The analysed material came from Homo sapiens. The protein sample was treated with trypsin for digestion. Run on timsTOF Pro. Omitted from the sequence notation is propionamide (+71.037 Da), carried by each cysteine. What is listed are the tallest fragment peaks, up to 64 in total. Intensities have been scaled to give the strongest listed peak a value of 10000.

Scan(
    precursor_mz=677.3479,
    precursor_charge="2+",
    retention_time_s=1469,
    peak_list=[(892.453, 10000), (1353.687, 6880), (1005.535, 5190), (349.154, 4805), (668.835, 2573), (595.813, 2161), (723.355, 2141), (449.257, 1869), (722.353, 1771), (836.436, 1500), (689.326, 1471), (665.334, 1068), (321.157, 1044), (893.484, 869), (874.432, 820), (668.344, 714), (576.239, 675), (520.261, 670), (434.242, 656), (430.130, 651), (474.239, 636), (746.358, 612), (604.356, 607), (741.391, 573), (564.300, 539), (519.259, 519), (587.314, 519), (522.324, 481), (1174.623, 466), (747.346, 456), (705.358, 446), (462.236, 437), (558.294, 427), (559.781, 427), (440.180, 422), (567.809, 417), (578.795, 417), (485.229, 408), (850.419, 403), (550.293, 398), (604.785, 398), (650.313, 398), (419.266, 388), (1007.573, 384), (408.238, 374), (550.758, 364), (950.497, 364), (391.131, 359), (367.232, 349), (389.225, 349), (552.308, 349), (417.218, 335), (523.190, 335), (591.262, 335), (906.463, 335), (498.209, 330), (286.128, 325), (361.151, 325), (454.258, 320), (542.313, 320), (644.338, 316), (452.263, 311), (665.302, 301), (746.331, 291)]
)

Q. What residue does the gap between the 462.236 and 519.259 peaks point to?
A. The spacing of 57.023 matches glycine (G), whose residue mass is 57.021.

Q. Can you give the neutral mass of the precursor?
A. In daltons, 1352.681, from (m/z − 1.00728) × 2.

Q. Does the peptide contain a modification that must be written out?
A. The answer is no.

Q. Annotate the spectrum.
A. y3 +CKK 449.257, y5 +TD 665.334, y6 +G 722.353, y8 +GL 892.453, y9 +L 1005.535, y11 2+ +GQ 595.813, b3 +YGQ 349.154, b4 +L 462.236, b5 +G 519.259, y8-H2O 874.432, y10-H2O 2+ 558.294, a3 321.157, a4 434.242, p-H2O 2+ 668.344, p-NH3 2+ 668.835, p 1353.687, int. TDC 391.131

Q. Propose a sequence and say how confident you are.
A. YGQLGLGTDCKK, high

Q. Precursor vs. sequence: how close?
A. That is an error of +4.0 ppm, since the calculated m/z is 677.3452.